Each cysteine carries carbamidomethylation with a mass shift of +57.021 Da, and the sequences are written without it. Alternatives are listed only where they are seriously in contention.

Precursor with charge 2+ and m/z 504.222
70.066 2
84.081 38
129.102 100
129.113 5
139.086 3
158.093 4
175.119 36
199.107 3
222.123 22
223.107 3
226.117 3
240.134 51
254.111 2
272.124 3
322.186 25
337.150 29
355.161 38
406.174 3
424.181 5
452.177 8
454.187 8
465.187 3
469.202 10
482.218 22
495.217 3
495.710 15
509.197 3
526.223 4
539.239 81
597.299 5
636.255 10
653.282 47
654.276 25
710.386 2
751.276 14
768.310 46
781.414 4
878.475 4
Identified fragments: 175.119 y1 +R, 322.186 y2 +F, 482.218 y3 +C, 539.239 y4 +G, 653.282 y5 +N, 768.310 y6 +D, 240.134 b2 +(pyro)-QK, 355.161 b3 +D, 469.202 b4 +N, 526.223 b5 +G, 158.093 y1-NH3, 465.187 y3-NH3, 636.255 y5-NH3, 751.276 y6-NH3, 222.123 b2-H2O, 223.107 b2-NH3, 337.150 b3-H2O, 452.177 b4-NH3, 509.197 b5-NH3, 495.217 parent-H2O^2, 495.710 parent-NH3^2, 84.081 immonium K-NH3, 129.113 immonium R
Peptide candidates:
- (pyro)-QKDNGCFR (confidence 99%)
Molecular formula: C41H62N14O14S | Residues the ladder does not order: Q1-K2

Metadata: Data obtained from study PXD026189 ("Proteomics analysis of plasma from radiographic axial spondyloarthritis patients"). The analysed material came from Homo sapiens. Proteolysis: trypsin. Acquisition was done on Q Exactive HF.